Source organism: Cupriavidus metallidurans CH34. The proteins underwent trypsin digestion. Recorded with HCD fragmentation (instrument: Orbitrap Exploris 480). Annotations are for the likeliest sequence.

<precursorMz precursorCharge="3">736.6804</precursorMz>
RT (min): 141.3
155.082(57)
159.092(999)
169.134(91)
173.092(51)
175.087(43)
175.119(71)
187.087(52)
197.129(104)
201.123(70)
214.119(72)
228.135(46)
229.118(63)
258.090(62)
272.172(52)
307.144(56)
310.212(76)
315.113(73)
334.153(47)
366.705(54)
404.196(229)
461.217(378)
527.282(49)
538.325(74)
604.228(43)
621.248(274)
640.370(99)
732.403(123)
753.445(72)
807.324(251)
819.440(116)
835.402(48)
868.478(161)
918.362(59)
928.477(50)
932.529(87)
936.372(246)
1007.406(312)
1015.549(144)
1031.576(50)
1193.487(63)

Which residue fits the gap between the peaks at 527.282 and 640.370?
The difference is 113.088, which corresponds to leucine or isoleucine (L/I), residue mass 113.084.

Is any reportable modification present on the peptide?
Yes. To be listed: carbamidomethylation on C14 and carbamidomethylation on C17.

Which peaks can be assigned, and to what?
159.092,immonium W
461.217,y4
1007.406,y8
621.248,y5
807.324,y6
936.372,y7
404.196,y3
868.478,b8
1015.549,b9
197.129,int(PV)
640.370,b6
169.134,int(PV-CO)
310.212,int(PVL)
538.325,int(PVLLD)
315.113,int(C[+57.0215]GP)
753.445,b7
201.123,int(LD-CO)
229.118,int(LD)
1193.487,y9
258.090,int(PC[+57.0215])
918.362,y7-H2O
155.082,int(GP)
307.144,y2
527.282,b5
334.153,int(FW)
604.228,y5-NH3

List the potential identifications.
- SDKPVLLDFWAEWC[+57.0215]GPC[+57.0215]K (99%)

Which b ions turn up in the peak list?
b5, b6, b7, b8 and b9.

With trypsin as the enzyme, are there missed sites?
Zero.

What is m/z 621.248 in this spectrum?
It is y5 at m/z 621.248: the last 5 residues (CGPCK), charge 1+.

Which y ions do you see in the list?
y2, y3, y4, y5, y6, y7, y8 and y9.